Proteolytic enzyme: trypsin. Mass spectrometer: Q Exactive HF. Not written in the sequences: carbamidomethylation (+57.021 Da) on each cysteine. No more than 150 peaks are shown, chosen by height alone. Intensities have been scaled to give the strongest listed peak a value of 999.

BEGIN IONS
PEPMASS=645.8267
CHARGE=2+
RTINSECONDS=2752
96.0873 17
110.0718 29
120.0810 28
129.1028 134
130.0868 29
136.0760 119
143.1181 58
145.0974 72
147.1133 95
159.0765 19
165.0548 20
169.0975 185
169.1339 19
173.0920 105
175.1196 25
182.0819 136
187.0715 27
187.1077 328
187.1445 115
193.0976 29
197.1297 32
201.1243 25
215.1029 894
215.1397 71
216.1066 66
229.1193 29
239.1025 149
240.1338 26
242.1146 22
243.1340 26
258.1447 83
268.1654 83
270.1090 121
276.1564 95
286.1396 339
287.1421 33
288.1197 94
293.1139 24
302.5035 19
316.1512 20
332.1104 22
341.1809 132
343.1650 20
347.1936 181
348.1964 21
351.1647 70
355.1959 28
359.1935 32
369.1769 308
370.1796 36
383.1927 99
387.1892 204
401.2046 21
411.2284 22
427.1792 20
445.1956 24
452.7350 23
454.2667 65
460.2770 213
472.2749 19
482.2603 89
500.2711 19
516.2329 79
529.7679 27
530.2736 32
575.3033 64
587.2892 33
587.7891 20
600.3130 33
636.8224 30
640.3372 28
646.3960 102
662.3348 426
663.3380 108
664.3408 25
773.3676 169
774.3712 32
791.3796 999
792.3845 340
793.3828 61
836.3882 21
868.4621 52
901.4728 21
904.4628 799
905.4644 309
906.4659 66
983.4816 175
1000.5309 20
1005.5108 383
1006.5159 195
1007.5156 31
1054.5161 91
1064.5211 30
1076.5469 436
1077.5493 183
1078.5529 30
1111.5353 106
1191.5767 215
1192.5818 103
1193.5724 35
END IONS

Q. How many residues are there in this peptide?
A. 12 amino acid residues.

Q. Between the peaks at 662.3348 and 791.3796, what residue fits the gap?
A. A difference of 129.0448 is observed; it matches glutamate (E), residue mass 129.0426.

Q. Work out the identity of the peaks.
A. y1+ 147.1133; y2+ 276.1564; y3+ 347.1936; y4+ 460.2770; y5+ 575.3033; y6+ 662.3348; y7+ 791.3796; y8+ 904.4628; y8++ 452.7350; y9+ 1005.5108; y10+ 1076.5469; y11+ 1191.5767; b2+ 215.1029; b3+ 286.1396; b4+ 387.1892; b5+ 500.2711; y1-H2O+ 129.1028; y1-NH3+ 130.0868; y7-H2O+ 773.3676; y10-H2O++ 529.7679; y11-H2O++ 587.2892; b4-H2O+ 369.1769; b5-H2O+ 482.2603; a2+ 187.1077; a3+ 258.1447; a4+ 359.1935; a5+ 472.2749; p-H2O++ 636.8224; internal-AT-CO 145.0974; internal-DA-CO 159.0765; internal-AT 173.0920; internal-DA 187.0715; internal-TI-CO 187.1445; internal-TI-H2O 197.1297; internal-TI 215.1397; internal-IE 243.1340; internal-DAT-H2O 270.1090; internal-DAT 288.1197; internal-SDL 316.1512; internal-ESD 332.1104; internal-DATI 401.2046; internal-IESD 445.1956; b2+ isotope 216.1066; b3+ isotope 287.1421; y3+ isotope 348.1964; b4-H2O+ isotope 370.1796; y10-H2O++ isotope 530.2736; y11-H2O++ isotope 587.7891; y6+ isotope 663.3380; y6+ 2nd isotope 664.3408; y7-H2O+ isotope 774.3712; y7+ isotope 792.3845; y7+ 2nd isotope 793.3828; y8+ isotope 905.4644; y8+ 2nd isotope 906.4659; y9+ isotope 1006.5159; y9+ 2nd isotope 1007.5156; y10+ isotope 1077.5493; y10+ 2nd isotope 1078.5529; y11+ isotope 1192.5818

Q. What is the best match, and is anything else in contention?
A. VDATIESDLAEK 99%
Likely co-fragmented peptide: IDDIRSPADAGY, charge 2, m/z 646.81; its peaks: y1+ 182.0819; b2+ 229.1193; y2+ 239.1025; y8+ 836.3882; b9+ 983.4816; b10+ 1054.5161; b11+ 1111.5353